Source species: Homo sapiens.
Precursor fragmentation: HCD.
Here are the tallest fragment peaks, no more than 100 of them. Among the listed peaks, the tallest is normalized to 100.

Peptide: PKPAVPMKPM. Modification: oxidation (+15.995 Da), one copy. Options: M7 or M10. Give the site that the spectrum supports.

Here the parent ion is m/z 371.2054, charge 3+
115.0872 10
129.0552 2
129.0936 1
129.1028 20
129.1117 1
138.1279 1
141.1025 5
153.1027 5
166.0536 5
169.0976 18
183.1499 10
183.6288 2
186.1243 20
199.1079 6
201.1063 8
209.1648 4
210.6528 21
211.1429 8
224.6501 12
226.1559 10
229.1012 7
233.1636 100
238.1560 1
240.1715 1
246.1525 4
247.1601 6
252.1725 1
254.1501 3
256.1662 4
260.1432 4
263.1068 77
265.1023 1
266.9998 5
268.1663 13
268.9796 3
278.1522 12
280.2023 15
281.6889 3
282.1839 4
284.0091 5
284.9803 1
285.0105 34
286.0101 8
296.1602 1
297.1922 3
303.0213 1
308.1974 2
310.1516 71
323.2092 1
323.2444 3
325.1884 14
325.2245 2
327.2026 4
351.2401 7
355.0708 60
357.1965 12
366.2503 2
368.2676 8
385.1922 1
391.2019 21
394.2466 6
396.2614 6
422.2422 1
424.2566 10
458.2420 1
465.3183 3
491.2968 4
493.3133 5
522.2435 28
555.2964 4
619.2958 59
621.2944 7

Modified at M10: PKPAVPMKPM[Oxidation]. Modification at M10 explains y1 at 166.0536, y2 at 263.1068 and y3 at 391.2019; modification at M7 does not.

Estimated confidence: 0.98
Peak labels:
153.1027: b3-H2O²⁺
166.0536: y1
199.1079: y2-CH4SO
226.1559: b2
238.1560: b5-H2O²⁺
247.1601: b5²⁺
263.1068: y2
268.1663: int. PAV
278.1522: y5-CH4SO²⁺
297.1922: int. KPA
310.1516: y5²⁺
323.2092: b3
327.2026: y3-CH4SO
357.1965: int. PMK
366.2503: a4
391.2019: y3
394.2466: b4
396.2614: int. KPAV
458.2420: y4-CH4SO
465.3183: a5
493.3133: b5
522.2435: y4
555.2964: y5-CH4SO
619.2958: y5